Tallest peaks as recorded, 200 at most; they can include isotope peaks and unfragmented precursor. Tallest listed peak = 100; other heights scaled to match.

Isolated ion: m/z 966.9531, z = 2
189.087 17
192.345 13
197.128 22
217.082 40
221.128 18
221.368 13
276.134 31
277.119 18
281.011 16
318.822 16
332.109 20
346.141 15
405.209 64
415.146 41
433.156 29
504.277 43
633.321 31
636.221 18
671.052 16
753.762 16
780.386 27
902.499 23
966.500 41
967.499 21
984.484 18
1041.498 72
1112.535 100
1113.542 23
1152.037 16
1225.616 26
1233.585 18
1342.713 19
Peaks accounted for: y4 = 405.209, y5 = 504.277, y6 = 633.321, y7 = 780.386, y9 = 984.484, y10 = 1041.498, y11 = 1112.535, y12 = 1225.616, b2 = 217.082, b3 = 332.109, b4 = 433.156, b4-18 = 415.146, a2 = 189.087, internal FQ = 276.134, internal FE = 277.119, y11 iso1 = 1113.542
Peptide call: SEDTFQIAGGFFEVSGNK
Certainty: secure, 99%
PTMs: none
Calculated mass: 1931.8901 Da
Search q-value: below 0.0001
Protein match: ATP synthase epsilon chain (atpC, Q8KAC8)
Protein positions: 62-79
Organism: Chlorobaculum tepidum
Neutral mass: 1931.892 Da
Order not shown by the fragments: S1-E2, F5-Q6, G10-F11, S15-K18

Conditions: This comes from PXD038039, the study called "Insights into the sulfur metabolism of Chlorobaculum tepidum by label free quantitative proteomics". Species: Chlorobaculum tepidum TLS. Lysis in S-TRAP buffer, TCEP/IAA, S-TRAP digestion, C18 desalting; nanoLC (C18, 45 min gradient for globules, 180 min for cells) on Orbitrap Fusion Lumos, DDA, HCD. Conditions of this sample: material: whole cell lysate; time: 40 hours post incubation. The peptides come from proteins digested with trypsin. The fragments were produced by HCD.